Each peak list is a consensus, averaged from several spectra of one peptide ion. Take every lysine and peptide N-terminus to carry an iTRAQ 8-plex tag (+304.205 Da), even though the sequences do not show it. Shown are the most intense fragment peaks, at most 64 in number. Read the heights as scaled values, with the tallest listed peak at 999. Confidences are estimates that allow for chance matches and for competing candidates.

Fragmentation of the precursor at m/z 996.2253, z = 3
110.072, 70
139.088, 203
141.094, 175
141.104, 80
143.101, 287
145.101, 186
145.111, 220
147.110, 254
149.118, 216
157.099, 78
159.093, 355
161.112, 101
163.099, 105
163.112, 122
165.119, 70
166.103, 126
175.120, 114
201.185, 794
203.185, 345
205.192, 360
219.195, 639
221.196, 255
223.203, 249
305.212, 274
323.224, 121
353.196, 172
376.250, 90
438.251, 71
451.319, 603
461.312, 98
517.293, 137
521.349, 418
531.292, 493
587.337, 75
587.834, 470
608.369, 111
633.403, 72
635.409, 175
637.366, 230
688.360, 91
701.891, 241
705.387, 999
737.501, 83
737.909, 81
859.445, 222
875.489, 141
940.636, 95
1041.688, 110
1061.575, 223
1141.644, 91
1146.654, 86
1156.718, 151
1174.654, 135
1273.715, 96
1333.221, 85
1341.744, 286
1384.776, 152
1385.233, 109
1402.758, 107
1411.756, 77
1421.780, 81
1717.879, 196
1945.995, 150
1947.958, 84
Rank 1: REN(+0.98)GLWIVEAEDIDTGKK (confidence 99%)
PTMs: deamidation on N3
Chemical formula: C111[13C]21H216N33[15N]3O41
Theoretical neutral mass: 2985.6539 Da
Cleavages seen: 12 of 17
From protein: Aerobic glycerol-3-phosphate dehydrogenase (glpD, P13035)
Marked peaks: 451.319 is y1 | 940.636 is y3 | 1041.688 is y4 | 521.349 is y4^2 | 1156.718 is y5 | 635.409 is y6^2 | 1141.644 is y15^2 | 461.312 is b1 | 705.387 is b3 | 353.196 is b3^2 | 875.489 is b5 | 438.251 is b5^2 | 1061.575 is b6 | 531.292 is b6^2 | 1174.654 is b7 | 587.834 is b7^2 | 1273.715 is b8 | 637.366 is b8^2 | 1402.758 is b9 | 701.891 is b9^2 | 1717.879 is b12 | 859.445 is b12^2 | 1945.995 is b14 | 688.360 is b3-NH3 | 1146.654 is a7 | 159.093 is Imm-W | 305.212 is tag ion

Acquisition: Organism of origin: Escherichia coli. Note that fragmentation was by HCD.